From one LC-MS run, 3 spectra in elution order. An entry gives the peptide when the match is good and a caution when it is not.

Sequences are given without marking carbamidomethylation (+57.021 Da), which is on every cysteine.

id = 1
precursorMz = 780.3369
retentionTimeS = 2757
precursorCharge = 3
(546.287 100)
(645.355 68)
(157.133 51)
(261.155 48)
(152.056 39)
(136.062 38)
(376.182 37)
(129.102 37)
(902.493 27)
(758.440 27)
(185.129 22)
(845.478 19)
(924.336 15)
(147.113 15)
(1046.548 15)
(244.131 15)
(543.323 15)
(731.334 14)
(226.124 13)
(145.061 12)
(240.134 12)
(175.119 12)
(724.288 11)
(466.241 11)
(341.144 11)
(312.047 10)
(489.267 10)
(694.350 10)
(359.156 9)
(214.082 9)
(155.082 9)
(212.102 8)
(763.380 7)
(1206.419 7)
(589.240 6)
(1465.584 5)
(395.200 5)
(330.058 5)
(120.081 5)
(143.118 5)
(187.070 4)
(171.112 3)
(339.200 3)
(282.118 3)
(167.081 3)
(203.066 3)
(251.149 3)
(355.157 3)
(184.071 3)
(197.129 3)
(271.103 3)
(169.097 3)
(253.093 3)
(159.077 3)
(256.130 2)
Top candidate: AISGHLDS(+79.97)DDDSGSGSLVGIDNK, probability 80% or AISGHLDSDDDS(+79.97)GSGSLVGIDNK, probability 15%
These differ only in where the modification sits.
Organism: Homo sapiens
Annotated peaks (best match): {"y5": 546.287, "y6": 645.355, "a2": 157.133, "y2": 261.155, "y3": 376.182, "y1-H2O": 129.102, "y9": 902.493, "y7": 758.440, "b2": 185.129, "y8": 845.478, "y1": 147.113, "y11": 1046.548, "y2-NH3": 244.131, "int SG": 145.061, "b5": 466.241, "y4": 489.267, "b7": 694.350, "y3-NH3": 359.156, "b8-H3PO4": 763.380, "b11": 1206.419, "int GI-CO": 143.118, "int GI": 171.112, "int SGH": 282.118, "int DS": 203.066, "int HL": 251.149}

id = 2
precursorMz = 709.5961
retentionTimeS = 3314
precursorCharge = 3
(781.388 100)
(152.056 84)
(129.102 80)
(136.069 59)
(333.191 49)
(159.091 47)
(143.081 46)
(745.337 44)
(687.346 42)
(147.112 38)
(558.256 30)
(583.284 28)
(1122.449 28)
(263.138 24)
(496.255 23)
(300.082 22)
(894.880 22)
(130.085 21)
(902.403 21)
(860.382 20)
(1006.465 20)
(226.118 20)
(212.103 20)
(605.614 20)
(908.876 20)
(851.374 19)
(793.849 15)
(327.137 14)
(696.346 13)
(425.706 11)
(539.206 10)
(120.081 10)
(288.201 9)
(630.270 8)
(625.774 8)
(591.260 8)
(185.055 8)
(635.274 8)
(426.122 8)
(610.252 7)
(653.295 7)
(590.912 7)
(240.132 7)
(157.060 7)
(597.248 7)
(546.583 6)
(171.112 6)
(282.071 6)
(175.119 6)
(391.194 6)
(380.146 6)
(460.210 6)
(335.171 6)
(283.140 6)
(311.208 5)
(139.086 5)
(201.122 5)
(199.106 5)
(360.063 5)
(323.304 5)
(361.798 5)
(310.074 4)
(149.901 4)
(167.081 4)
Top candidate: AAS(+79.97)DDGS(+79.97)LKSSS(+79.97)PTSYWK, probability 80% or AAS(+79.97)DDGS(+79.97)LKS(+79.97)SSPTSYWK, probability 5% or AAS(+79.97)DDGS(+79.97)LKSS(+79.97)SPTSYWK, probability 5%
These differ only in where the modification sits.
Organism: Homo sapiens
Annotated peaks (best match): {"y6": 781.388, "y1-H2O": 129.102, "y2": 333.191, "immonium W": 159.091, "b2": 143.081, "y13-H3PO4²⁺": 745.337, "y1": 147.112, "y4": 583.284, "y9": 1122.449, "y3": 496.255, "y1-NH3": 130.085, "b3-H3PO4": 212.103, "y7-H3PO4²⁺": 425.706, "y10²⁺": 625.774, "int PT-CO": 171.112, "y6²⁺": 391.194, "y4-H2O²⁺": 283.140, "int PT": 199.106}

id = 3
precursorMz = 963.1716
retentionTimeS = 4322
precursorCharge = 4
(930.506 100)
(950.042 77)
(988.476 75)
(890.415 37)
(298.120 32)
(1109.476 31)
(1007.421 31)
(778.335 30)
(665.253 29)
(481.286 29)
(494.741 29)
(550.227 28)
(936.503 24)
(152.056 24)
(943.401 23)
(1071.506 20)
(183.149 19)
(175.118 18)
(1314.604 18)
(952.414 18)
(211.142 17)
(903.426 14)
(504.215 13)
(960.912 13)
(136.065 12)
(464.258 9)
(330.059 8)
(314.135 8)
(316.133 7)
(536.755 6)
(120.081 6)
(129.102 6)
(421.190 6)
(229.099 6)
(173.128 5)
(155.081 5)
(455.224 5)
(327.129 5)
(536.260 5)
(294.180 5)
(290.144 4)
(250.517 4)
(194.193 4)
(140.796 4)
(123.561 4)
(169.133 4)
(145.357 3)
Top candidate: QRLT(+79.97)PRPSPS(+79.97)PMIESTPMSIAGDAT(+79.97)PLLDEMDR, probability 15% or QRLT(+79.97)PRPS(+79.97)PSPMIESTPMSIAGDAT(+79.97)PLLDEMDR, probability 15% or QRLTPRPS(+79.97)PS(+79.97)PMIESTPMSIAGDAT(+79.97)PLLDEMDR, probability 10% or QRLT(+79.97)PRPS(+79.97)PS(+79.97)PMIESTPMSIAGDATPLLDEMDR, probability 5%
These differ only in where the modification sits.
Annotated peaks (best match): {"y8": 988.476, "int PMS-H2O": 298.120, "y6": 778.335, "y5": 665.253, "b4-H3PO4": 481.286, "y8²⁺": 494.741, "y4": 550.227, "y9-H3PO4": 1071.506, "y1": 175.118, "y12-H3PO4": 1314.604, "b16-H2O²⁺": 960.912, "int PMS": 316.133, "y3": 421.190, "y9-H3PO4²⁺": 536.260, "y2": 290.144}

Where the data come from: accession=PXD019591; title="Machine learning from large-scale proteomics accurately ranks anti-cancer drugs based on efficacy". The origin of the sample is Homo sapiens. Proteomic and phosphoproteomic profiling of a panel of AML, esophageal and hepatocellular carcinoma cell lines, each grown in three independent cultures, to train a machine learning model that ranks anti-cancer drugs by efficacy. Runs are basal profiles without drug treatment. Sample details: material: cancer cell line. Digest: trypsin. Measurements were performed with Q Exactive Plus as the instrument.